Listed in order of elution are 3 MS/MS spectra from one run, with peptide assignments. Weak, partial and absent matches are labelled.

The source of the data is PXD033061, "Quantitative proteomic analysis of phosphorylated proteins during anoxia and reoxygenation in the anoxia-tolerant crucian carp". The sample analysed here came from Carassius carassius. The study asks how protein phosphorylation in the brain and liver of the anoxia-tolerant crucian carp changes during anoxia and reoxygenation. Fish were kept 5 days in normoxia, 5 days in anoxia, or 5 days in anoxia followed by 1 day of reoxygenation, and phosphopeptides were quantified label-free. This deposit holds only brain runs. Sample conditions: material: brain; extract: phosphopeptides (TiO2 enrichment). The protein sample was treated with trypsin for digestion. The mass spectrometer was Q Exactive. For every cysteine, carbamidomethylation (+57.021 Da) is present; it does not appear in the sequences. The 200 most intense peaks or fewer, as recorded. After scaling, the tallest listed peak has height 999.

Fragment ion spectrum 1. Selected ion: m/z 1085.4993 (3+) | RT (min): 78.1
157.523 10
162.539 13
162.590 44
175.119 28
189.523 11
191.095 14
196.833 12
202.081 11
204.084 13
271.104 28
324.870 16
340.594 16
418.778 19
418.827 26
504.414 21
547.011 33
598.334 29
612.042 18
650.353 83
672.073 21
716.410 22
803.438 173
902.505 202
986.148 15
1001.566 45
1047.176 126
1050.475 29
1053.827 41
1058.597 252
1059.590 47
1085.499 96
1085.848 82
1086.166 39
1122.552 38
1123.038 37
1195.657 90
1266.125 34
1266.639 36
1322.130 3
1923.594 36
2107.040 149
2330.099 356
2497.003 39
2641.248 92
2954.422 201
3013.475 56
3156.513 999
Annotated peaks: y1 at 175.119; y6 at 716.410; y7 at 803.438; y8 at 902.505; y9 at 1001.566; y10 at 1058.597; y11 at 1195.657; y11++ at 598.334; y19 at 2107.040; y20++ at 1122.552; y23++ at 1266.125; b2 at 202.081; y24-H2O at 2641.248; b3-H3PO4 at 271.104; precursor+++ at 1085.499
Possible peptides:
1. SNS[+79.9663]VQQTVSHGYAFSQEEHGVVSQSQVVR (prob. 75%)
2. S[+79.9663]NSVQQTVSHGYAFSQEEHGVVSQSQVVR (prob. 10%)
The doubt is over which residue is modified.

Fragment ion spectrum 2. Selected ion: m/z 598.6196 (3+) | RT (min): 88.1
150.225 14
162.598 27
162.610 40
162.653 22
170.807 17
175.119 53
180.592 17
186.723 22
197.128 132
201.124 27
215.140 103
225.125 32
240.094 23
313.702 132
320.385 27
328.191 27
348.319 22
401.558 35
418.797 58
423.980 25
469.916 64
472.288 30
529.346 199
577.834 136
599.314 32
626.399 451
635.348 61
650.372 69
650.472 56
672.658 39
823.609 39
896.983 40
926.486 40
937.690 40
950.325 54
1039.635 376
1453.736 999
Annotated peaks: y1 at 175.119; y5 at 529.346; y6 at 626.399; y6++ at 313.702; y10 at 1039.635; y11++ at 577.834; y12++ at 635.348; y14-H3PO4 at 1453.736; b2-H2O at 225.125; b8-H2O at 950.325; a2 at 215.140; internal LS at 201.124
Possible peptides:
1. ELDS[+79.9663]DDGRLSPGLALR (prob. 90%)
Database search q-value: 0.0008 | Source protein: Active breakpoint cluster region-related protein-like isoform X1 (LOC113081311, A0A6P6NKQ7) | Order taken from the database: E1-S4, G7-S10, G12-L15

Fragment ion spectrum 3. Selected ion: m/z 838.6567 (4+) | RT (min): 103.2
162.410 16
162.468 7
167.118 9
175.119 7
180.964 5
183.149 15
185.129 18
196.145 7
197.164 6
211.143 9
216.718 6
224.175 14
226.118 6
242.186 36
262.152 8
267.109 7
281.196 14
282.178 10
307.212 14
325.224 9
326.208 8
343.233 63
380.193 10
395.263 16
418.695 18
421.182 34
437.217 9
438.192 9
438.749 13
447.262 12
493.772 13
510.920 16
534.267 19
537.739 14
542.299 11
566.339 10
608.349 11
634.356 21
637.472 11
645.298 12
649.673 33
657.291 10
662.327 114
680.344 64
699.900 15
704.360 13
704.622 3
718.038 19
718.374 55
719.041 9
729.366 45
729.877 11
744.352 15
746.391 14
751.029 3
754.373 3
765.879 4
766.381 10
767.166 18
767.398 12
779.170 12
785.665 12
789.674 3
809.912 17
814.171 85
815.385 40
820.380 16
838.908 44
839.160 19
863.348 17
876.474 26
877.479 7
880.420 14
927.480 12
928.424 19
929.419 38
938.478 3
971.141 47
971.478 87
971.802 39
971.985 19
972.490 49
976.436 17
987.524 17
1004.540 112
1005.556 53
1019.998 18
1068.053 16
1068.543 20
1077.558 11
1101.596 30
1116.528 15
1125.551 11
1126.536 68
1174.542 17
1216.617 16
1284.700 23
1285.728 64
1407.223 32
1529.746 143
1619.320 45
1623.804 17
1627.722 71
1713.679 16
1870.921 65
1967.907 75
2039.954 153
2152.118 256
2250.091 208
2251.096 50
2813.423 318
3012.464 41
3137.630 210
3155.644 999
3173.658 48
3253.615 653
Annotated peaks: y1 at 175.119; y9++ at 537.739; y14++ at 863.348; y20++ at 1174.542; b2 at 242.186; b3 at 343.233; b6 at 634.356; b8 at 876.474; b8++ at 438.749; b9 at 1004.540; b10 at 1101.596; b12 at 1285.728; b13++ at 699.900; y6-H3PO4 at 662.327; y8-H3PO4 at 820.380; y14-H3PO4 at 1627.722; y16-H3PO4++ at 928.424; y18-H3PO4 at 2039.954; y20-H3PO4 at 2250.091; y20-H3PO4++ at 1125.551; y27-H3PO4 at 3012.464; b2-H2O at 224.175; b3-H2O at 325.224; b3-NH3 at 326.208; b7-NH3 at 746.391; b9-NH3 at 987.524; b9-H2O++ at 493.772; b10-H2O++ at 542.299; precursor-H3PO4++++ at 814.171; internal PLA at 282.178; internal HEL at 380.193; internal PLAL at 395.263; internal PGHE at 421.182; internal PGHEL at 534.267; b8 isotope at 877.479; y20-H3PO4 isotope at 2251.096
Possible peptides:
1. KLTPGHELQPLALIDARPCS[+79.9663]RASSLMSS[+79.9663]R (prob. 25%)
2. KLTPGHELQPLALIDARPCS[+79.9663]RASSLMS[+79.9663]SR (prob. 20%)
3. KLTPGHELQPLALIDARPCS[+79.9663]RAS[+79.9663]SLMSSR (prob. 20%)
4. KLTPGHELQPLALIDARPCS[+79.9663]RASS[+79.9663]LMSSR (prob. 15%)
The doubt is over which residue is modified.
Source protein: Gap junction protein (LOC113094920, A0A6P6P595)